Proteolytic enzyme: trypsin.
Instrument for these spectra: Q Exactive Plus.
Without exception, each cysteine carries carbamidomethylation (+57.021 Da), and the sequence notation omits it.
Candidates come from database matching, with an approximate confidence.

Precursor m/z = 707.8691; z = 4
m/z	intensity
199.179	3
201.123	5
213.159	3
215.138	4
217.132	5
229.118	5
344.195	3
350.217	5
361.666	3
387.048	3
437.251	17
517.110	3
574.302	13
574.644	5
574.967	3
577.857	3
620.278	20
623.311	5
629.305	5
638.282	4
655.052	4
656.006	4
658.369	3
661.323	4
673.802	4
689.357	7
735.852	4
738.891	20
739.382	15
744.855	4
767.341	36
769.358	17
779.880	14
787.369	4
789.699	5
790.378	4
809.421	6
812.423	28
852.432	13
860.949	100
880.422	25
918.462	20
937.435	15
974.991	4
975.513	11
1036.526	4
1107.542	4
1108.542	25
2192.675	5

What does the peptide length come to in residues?
A total of 24 residues.

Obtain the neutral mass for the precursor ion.
From (m/z − 1.00728) × 4 we get 2827.447 Da.

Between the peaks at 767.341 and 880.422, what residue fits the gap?
The peaks are 113.081 apart, matching leucine or isoleucine (L/I) with residue mass 113.084.

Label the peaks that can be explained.
internal-LD-CO 201.123 | internal-VL 213.159 | internal-LD 229.118 | internal-PFV 344.195 | y3+ 437.251 | b14+++ 574.302 | b5+ 620.278 | y5+ 623.311 | y12++ 689.357 | y13++ 738.891 | b6+ 767.341 | y7+ 809.421 | y14++ 812.423 | b14-NH3++ 852.432 | b14++ 860.949 | b7+ 880.422 | y16++ 918.462 | y17++ 974.991 | b8-H2O+ 975.513 | b9+ 1108.542

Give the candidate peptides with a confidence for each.
- RYENGFILDPFVLRPSDSVADVYR [90%]

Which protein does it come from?
Inosine-5'-monophosphate dehydrogenase (Q4VRV8), residues 97 to 120.